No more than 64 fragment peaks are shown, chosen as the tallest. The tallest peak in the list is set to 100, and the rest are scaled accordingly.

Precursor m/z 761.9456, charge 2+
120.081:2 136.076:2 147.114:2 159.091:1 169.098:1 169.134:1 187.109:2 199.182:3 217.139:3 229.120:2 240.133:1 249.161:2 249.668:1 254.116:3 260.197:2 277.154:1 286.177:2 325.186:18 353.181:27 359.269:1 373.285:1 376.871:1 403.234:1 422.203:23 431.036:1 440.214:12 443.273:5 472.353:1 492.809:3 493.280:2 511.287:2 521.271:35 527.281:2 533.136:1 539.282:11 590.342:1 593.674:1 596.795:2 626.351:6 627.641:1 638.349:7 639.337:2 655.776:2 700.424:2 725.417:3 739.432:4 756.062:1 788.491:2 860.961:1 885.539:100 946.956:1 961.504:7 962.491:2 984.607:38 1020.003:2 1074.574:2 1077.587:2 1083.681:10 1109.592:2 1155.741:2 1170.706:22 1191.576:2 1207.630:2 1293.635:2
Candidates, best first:
1) [Gln->pyro-Glu]-QAAVSVVPSASALVIK (99%)
Monoisotopic mass: 1521.8766 Da; Precursor mass error: +0.0 ppm; Share of listed intensity explained: 82%; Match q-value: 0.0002; Taxon: Schizosaccharomyces pombe; Measured neutral mass: 1521.877 Da; Order not fixed by the main ion series: Q1-A3, S9-A12
What each peak is: y1 (147.114), int(VS-18) (169.098), int(VS) (187.109), b3 (254.116), y2 (260.197), int(VSV) (286.177), a4 (325.186), b4 (353.181), y3 (359.269), b5-18 (422.203), b5 (440.214), y9^2 (443.273), y4 (472.353), y10^2 (492.809), a6 (511.287), b6-18 (521.271), int(PSASAL) (527.281), b6 (539.282), b7 (638.349), y8 (788.491), y9 (885.539), b11-18 (962.491), y10 (984.607), y11 (1083.681), y12 (1170.706)

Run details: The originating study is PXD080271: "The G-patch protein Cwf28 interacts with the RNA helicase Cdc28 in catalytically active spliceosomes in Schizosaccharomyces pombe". The sample was taken from Schizosaccharomyces pombe. Recorded for this sample: strain: h- cwf28-TAP::KanMX4; genotype: Cwf28 C-terminally TAP-tagged; material: tandem affinity purification eluate from cells; treatment: bait: Cwf28-TAP; medium: YE + 5S, 32 °C; extract: tandem affinity purification, tryptic digest. enzyme=trypsin. Recorded with HCD fragmentation (instrument: LTQ Orbitrap Elite).